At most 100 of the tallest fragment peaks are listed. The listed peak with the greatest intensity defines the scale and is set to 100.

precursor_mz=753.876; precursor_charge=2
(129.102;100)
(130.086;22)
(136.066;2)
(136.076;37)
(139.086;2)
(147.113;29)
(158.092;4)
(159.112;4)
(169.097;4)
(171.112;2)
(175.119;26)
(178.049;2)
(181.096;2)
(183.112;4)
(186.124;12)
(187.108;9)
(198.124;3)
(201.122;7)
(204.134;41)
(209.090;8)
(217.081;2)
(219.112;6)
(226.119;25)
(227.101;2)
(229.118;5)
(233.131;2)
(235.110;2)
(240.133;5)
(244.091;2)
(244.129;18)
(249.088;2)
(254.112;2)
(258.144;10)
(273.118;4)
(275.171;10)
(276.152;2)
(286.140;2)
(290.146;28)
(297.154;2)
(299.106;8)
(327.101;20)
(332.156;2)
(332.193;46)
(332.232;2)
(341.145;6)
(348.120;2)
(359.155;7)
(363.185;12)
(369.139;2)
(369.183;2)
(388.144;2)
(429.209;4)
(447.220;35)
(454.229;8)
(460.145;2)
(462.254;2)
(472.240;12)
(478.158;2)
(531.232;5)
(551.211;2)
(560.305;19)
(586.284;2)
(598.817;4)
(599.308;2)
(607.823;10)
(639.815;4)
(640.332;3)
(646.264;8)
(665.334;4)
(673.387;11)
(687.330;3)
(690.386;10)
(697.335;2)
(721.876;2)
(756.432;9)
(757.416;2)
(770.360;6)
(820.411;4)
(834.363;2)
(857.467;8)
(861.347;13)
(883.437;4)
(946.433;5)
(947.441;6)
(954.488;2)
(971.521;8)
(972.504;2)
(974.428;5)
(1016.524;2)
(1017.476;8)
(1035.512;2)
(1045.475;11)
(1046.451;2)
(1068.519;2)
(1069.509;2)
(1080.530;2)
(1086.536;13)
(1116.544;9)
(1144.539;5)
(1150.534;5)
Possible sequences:
1. IDKDNTM(ox)IIDGAGK	99%
Formula: C62H107N17O24S
Theoretical neutral mass: 1505.7396 Da
Explained intensity: 54%
Protein: Chaperonin GroEL (groEL, Q73NH7)
Position in protein: 324-337
Ions assigned: 129.102 y1-H2O, 130.086 y1-NH3, 147.113 y1, 186.124 y2-H2O, 187.108 y2-NH3, 201.122 a2, 204.134 y2, 229.118 b2, 244.091 int(DGA), 258.144 y3-NH3, 275.171 y3, 286.140 int(IDG), 332.193 y4, 359.155 int(DKD), 429.209 y5-H2O, 447.220 y5, 454.229 b4-H2O, 472.240 b4, 478.158 int(DNTM(ox)), 560.305 y6, 586.284 b5, 607.823 y12-CH4SO^2+, 639.815 y12^2+, 665.334 y13-CH4SO^2+, 673.387 y7, 687.330 b6, 697.335 y13^2+, 721.876 precursor-CH4SO^2+, 834.363 b7, 857.467 y9-CH4SO, 947.441 b8, 971.521 y10-CH4SO, 1035.512 y10, 1086.536 y11-CH4SO, 1150.534 y11

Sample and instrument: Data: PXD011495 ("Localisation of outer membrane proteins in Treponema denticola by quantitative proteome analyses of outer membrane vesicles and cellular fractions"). This one is from Treponema denticola ATCC 35405. Sample conditions: strain: ATCC 35405. Peptides were produced with trypsin as the protease. Instrument for these spectra: Q Exactive.